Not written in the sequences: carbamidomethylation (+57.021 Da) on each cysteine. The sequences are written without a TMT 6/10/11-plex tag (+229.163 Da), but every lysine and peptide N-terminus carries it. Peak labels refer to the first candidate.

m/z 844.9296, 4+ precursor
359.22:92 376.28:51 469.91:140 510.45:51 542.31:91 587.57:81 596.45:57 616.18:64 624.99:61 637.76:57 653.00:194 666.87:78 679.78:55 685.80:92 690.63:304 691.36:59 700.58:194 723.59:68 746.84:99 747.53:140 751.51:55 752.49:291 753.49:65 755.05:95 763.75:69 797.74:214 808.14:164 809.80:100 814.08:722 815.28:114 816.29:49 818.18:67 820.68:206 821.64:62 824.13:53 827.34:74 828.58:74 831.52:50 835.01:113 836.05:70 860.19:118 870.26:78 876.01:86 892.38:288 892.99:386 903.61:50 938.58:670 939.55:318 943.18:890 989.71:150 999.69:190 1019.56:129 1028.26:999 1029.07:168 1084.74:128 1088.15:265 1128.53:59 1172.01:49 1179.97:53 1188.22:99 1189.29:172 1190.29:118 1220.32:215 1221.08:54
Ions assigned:
y1 +K: 376.28
y10²⁺: 755.05
y11²⁺ +C: 835.01
y12²⁺ +D: 892.38
y13²⁺ +T: 943.18
y14²⁺ +I: 999.69
y15²⁺ +G: 1028.26
y15³⁺: 685.80
y16²⁺ +L: 1084.74
y19²⁺ +PSS: 1220.32
y19³⁺: 814.08
y20³⁺ +W: 876.01
b3 +LQA: 542.31
b6 +PLW: 938.58
b6²⁺: 469.91
b11²⁺: 690.63
b13²⁺ +IT: 797.74
y1-NH3: 359.22
b6 13C: 939.55
Putative IDs:
1. LQAPLWPSSLGITDCCQYVTSCHPK: 99%
Mods: only the fixed ones; Molecular formula: C143[13C]8H236N36[15N]2O43S3; Theoretical neutral mass: 3375.6820 Da; Precursor error: +2.2 ppm; Explained intensity: 54%; Cleavages seen: 11 of 24; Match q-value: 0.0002; From protein: Protein angel homolog 1 (ANGEL1, Q9UNK9); Position in protein: 476-500; Species: Homo sapiens; Order taken from the database: L1-A3, P4-L5, P7-S9, C16-P24

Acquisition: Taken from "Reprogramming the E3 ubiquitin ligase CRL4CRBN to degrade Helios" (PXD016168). This one is from Homo sapiens. Conditions of this sample: run type: fraction series; strain: Jurkat; material: cells; health: T-cell acute lymphoblastic leukemia cell line; time: 4 hours; tmt channels: vehicle (DMSO) x3, ALV1 1 µM, ALV2 1 µM; fraction: 3. Proteins were cut into peptides with trypsin. These are CID spectra acquired on Orbitrap Fusion Lumos. Expect fragment mass errors of up to 0.5 m/z.